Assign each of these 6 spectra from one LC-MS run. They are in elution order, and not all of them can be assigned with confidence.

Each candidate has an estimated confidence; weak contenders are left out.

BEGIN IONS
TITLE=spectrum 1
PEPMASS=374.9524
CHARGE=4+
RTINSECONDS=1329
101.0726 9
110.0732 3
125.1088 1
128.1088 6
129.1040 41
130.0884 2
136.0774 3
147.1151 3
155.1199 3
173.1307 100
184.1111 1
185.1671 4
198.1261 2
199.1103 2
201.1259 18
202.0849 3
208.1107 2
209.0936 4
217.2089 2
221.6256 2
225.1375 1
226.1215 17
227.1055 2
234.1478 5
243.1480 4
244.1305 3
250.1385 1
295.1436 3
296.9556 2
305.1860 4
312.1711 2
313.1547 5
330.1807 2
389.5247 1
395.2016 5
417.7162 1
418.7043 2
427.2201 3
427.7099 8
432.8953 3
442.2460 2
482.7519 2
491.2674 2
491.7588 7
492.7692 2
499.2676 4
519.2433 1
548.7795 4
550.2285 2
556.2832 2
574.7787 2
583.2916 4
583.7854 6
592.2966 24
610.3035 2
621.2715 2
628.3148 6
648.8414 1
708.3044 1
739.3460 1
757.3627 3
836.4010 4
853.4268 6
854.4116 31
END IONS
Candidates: {"TVLSNKPEQ[Deamidated]GHASK": 0.99}
Modifications: deamidation on Q9
Chemical formula: C63H105N19O23
Intensity explained: 78%
Bond coverage: 12 of 13
Stretches of unproven order: T1-V2
Peak annotations: 173.1307 a2 | 129.1040 y1-H2O | 854.4116 y8 | 592.2966 y11++ | 201.1259 b2 | 427.7099 y8++ | 491.7588 y9++ | 628.3148 y6 | 583.7854 y11-NH3++ | 234.1478 y2 | 395.2016 y11+++ | 548.7795 y10++ | 305.1860 y3 | 836.4010 y8-H2O | 243.1480 internal NK | 583.2916 y11-H2O++ | 209.0936 internal PE-H2O | 499.2676 y5 | 202.0849 internal SN | 147.1151 y1 | 110.0732 immonium H | 432.8953 y12+++ | 757.3627 y7 | 130.0884 y1-NH3 | 221.6256 y4++ | 621.2715 internal PEQ[Deamidated]GHA | 330.1807 internal SNK | 312.1711 internal SNK-H2O | 482.7519 y9-H2O++ | 442.2460 y4 | 199.1103 internal PE-CO | 610.3035 y6-H2O | 418.7043 y8-H2O++ | 227.1055 internal PE | 250.1385 y5++ | 648.8414 y12++ | 739.3460 y7-H2O

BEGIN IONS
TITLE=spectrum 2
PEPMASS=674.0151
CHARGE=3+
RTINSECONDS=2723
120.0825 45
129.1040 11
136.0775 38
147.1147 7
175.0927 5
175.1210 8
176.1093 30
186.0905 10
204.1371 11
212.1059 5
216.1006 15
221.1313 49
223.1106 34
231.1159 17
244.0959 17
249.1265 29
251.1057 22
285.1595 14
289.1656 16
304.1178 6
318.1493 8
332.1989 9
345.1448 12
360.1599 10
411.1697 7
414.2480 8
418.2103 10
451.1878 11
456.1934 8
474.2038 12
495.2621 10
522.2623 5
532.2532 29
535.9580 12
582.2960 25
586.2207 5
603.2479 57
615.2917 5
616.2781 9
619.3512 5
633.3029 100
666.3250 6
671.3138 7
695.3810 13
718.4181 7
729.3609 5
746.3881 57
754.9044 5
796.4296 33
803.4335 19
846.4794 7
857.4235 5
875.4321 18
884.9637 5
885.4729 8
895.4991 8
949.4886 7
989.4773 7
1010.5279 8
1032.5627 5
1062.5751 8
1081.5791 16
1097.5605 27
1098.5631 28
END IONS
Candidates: {"SYYPNANKPSFNVGYGLK with an M+1 precursor": 0.75}
Peak annotations: 746.3881 y14-NH3++ | 120.0825 immonium F | 136.0775 immonium Y | 223.1106 a2 | 251.1057 b2 | 803.4335 y15++ | 1081.5791 y10 | 535.9580 y15+++ | 129.1040 y1-H2O | 418.2103 internal FNVG | 885.4729 y16++ iso1 | 147.1147 y1 | 884.9637 y16++ | 619.3512 y6-NH3 | 754.9044 y14++

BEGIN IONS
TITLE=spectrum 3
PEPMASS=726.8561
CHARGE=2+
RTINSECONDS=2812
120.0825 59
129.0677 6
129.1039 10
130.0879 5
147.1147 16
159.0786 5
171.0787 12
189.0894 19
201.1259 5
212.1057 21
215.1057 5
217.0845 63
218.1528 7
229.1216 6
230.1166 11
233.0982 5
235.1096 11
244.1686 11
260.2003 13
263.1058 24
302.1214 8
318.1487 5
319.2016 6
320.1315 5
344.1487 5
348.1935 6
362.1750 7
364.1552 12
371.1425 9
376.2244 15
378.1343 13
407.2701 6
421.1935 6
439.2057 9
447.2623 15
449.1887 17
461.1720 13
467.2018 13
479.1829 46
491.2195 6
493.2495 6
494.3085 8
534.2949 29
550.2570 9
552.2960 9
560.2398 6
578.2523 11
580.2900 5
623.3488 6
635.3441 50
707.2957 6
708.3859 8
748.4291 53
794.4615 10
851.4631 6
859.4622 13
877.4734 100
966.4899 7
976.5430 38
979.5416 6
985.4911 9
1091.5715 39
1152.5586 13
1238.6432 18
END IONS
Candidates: {"ASAAGEDN[Deamidated]LAELYK": 0.85}
Modifications: deamidation on N8
Chemical formula: C62H97N15O25
Intensity explained: 13%
Bond coverage: 7 of 13
Stretches of unproven order: A1-S2, G5-E6, N8-L9, A10-Y13
Peak annotations: 534.2949 y4-H2O | 212.1057 b3-H2O | 147.1147 y1 | 1152.5586 y10 | 230.1166 b3 | 129.1039 y1-H2O | 966.4899 y8 | 851.4631 y7 | 623.3488 y5 | 130.0879 y1-NH3 | 159.0786 b2

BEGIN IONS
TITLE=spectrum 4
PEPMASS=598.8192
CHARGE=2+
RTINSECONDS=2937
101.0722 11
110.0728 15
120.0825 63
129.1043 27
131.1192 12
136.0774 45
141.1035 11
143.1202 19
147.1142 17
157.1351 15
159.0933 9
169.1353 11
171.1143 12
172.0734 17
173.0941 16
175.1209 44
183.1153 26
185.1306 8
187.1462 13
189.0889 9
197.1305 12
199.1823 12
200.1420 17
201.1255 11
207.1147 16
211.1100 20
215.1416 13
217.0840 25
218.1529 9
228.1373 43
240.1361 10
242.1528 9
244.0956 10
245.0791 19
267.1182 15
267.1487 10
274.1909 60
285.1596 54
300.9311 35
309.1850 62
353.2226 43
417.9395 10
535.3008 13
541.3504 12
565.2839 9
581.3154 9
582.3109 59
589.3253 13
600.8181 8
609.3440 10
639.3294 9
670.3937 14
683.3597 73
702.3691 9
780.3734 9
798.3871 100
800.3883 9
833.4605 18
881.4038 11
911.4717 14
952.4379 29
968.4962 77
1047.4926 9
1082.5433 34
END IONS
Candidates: {"INGLDTPFYR with an M+1 precursor": 0.99}
Modifications: none
Chemical formula: C55H82N14O16
Intensity explained: 51%
Bond coverage: 7 of 9
Stretches of unproven order: P7-Y9
Peak annotations: 798.3871 y6 | 968.4962 y8 | 683.3597 y5 | 120.0825 immonium F | 582.3109 y4 | 285.1596 b3 | 136.0774 immonium Y | 175.1209 y1 | 228.1373 b2 | 1082.5433 y9 | 217.0840 internal DT | 211.1100 b2-NH3 | 143.1202 internal GL-CO | 200.1420 a2 | 172.0734 internal NG | 911.4717 y7 | 171.1143 internal GL | 267.1487 b3-H2O | 780.3734 y6-H2O | 565.2839 y4-NH3 | 189.0889 internal DT-CO

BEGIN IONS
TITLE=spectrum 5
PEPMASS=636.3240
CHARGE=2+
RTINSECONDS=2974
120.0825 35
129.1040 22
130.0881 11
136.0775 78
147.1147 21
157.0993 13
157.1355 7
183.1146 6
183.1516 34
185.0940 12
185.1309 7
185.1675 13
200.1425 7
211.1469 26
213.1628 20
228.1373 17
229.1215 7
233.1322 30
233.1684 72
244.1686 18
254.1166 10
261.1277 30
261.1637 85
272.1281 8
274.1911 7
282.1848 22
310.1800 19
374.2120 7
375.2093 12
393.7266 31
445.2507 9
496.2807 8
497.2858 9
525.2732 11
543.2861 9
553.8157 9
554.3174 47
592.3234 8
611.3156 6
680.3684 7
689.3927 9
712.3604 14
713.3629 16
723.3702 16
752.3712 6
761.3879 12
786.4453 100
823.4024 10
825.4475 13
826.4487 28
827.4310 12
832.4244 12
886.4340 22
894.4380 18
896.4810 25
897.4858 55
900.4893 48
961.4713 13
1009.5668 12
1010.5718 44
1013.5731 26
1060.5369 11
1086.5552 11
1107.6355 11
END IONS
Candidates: {"SPSLYMQAAFR with an M+1 precursor": 0.70}
Peak annotations: 136.0775 immonium Y | 120.0825 immonium F | 886.4340 y7 | 723.3702 y6 | 157.0993 a2 | 185.0940 b2 | 1086.5552 y9 | 254.1166 b3-H2O | 592.3234 y5 | 272.1281 b3

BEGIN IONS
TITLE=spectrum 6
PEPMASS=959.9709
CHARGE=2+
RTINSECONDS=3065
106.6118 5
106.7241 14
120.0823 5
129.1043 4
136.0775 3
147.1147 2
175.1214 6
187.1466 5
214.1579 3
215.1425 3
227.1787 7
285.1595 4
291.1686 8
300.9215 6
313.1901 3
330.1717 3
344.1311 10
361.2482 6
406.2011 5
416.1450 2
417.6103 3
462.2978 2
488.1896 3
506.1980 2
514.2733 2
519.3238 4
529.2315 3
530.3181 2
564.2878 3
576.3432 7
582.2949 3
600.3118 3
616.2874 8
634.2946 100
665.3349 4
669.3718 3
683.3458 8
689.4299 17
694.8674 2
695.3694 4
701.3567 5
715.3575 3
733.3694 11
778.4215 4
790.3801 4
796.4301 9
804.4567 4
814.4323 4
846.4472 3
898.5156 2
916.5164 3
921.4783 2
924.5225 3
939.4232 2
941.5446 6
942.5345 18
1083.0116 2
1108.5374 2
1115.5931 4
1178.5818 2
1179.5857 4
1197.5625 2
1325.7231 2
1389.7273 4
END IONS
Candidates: {"LGNEDPIAM[Oxidation]DMLAQQ[Deamidated]VR with an M+1 precursor": 0.20, "LGNEDPIAM[Oxidation]DMLAQ[Deamidated]QVR with an M+1 precursor": 0.10}
Peak annotations for the leading candidate: 175.1214 y1 | 285.1595 b3 | 529.2315 b5 | 846.4472 y7 | 939.4232 b9-H2O

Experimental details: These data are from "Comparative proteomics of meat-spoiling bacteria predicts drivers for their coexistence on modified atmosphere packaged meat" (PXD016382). Sample conditions: material: bacterial cells; medium: meat simulation medium; time: exponential growth phase. enzyme=trypsin. Note that the data were acquired on Q Exactive HF-X with HCD fragmentation.